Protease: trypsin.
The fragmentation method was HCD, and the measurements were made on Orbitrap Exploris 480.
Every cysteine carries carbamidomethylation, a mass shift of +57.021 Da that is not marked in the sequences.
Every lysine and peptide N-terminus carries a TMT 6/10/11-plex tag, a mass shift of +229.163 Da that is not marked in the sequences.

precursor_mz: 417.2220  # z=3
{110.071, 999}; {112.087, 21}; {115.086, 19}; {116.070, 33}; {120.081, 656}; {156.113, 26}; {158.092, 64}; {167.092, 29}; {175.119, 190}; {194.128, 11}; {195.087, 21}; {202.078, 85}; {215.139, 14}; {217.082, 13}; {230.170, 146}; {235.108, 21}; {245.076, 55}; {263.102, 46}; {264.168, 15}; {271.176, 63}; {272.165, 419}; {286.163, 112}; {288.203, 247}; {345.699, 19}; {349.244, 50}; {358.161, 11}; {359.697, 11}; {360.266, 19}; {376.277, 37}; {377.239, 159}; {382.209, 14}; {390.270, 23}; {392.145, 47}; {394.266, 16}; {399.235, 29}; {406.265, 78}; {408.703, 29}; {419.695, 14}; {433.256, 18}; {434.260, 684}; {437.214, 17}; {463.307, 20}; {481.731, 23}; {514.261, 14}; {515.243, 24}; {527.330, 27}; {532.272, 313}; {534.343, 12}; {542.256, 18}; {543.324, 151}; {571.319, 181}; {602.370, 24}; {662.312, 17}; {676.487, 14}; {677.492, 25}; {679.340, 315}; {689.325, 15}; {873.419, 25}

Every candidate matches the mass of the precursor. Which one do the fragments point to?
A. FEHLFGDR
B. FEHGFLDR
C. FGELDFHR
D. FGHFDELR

It's D: FGHFDELR.

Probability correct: 0.99
Explained peaks: y1 175.119, y2 288.203, y4 532.272, y5 679.340, y6^2+ 408.703, y7 873.419, y7^2+ 437.214, b1 377.239, b2 434.260, b3 571.319, b3^2+ 286.163, b4^2+ 359.697, b6^2+ 481.731, y1-NH3 158.092, y2-NH3 271.176, y3-H2O 399.235, y4-H2O 514.261, y4-NH3 515.243, y5-NH3 662.312, a1 349.244, a2 406.265, a3 543.324, int. GH-CO 167.092, int. GH 195.087, int. DE-CO 217.082, int. FD-CO 235.108, int. DE 245.076, int. FD 263.102, int. DEL 358.161, int. FDE 392.145, immonium H 110.071, immonium R-NH3 112.087, immonium F 120.081, cleaved tag 230.170